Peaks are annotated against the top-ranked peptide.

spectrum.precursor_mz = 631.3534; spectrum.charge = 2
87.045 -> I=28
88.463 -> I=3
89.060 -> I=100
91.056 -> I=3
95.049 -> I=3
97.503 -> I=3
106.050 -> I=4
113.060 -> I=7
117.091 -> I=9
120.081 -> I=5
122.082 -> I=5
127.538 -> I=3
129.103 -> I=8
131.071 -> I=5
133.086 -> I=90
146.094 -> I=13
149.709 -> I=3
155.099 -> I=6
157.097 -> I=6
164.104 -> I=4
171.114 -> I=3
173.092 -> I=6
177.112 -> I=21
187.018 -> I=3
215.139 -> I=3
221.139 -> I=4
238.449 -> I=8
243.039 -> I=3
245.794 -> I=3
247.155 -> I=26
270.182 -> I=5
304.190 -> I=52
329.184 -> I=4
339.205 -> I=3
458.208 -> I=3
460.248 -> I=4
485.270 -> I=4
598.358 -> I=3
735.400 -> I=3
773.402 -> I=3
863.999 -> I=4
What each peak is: none made
Candidates: unidentified
Observed mass: 1260.692 Da

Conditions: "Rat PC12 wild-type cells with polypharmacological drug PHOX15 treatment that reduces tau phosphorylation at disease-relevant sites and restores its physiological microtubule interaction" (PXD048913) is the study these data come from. Sampled organism(s): Rattus norvegicus. Proteins were digested with trypsin. Analysis was carried out on Q Exactive.